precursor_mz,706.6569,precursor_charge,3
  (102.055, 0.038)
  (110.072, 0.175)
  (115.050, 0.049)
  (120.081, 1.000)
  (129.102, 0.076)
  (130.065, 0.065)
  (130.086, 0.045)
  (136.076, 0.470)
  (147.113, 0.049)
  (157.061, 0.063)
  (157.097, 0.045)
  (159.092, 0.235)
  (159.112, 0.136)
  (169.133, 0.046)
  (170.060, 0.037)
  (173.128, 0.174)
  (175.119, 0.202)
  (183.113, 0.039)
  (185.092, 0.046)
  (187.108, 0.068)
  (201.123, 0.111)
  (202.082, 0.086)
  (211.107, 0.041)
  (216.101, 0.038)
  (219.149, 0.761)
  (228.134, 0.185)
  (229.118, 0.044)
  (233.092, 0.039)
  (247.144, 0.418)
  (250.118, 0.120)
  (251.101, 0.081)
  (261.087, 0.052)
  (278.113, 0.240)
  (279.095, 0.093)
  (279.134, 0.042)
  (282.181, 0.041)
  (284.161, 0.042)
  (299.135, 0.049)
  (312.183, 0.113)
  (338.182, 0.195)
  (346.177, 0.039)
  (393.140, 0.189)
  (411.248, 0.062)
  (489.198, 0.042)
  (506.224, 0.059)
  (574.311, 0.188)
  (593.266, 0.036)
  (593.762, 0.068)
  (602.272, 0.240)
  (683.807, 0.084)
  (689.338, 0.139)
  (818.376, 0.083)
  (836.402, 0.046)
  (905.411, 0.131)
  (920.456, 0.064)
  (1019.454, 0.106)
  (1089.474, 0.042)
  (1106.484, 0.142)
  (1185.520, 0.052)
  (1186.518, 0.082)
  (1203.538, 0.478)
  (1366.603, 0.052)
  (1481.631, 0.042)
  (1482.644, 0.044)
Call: FVINYDYPSNSEDYVHR - 0.99
Molecular formula: C96H132N24O31
Calculated mass: 2116.9490 Da
Intensity explained: 73%
Bonds covered: 12 of 16
Organism: Drosophila melanogaster
Measured neutral mass: 2116.949 Da
What each peak is: imm. E (102.055), imm. H (110.072), imm. F (120.081), imm. Y (136.076), PS-CO internal (157.097), y1 (175.119), PS internal (185.092), SN internal (202.082), a2 (219.149), IN internal (228.134), b2 (247.144), NY-CO internal (250.118), NY internal (278.113), PSN internal (299.135), NYD internal (393.140), y3 (411.248), INYD internal (506.224), y4 (574.311), y10-H2O 2+ (593.266), y10-NH3 2+ (593.762), y10 2+ (602.272), y11 2+ (683.807), y5 (689.338), y6 (818.376), y7 (905.411), y8 (1019.454), y9 (1106.484), y10-H2O (1185.520), y10-NH3 (1186.518), y10 (1203.538), y11 (1366.603), y12 (1481.631), y12 iso1 (1482.644)

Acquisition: The sample is from Drosophila melanogaster. Proteins were cut into peptides with trypsin. Fragmentation was carried out by HCD, with Q Exactive as the instrument.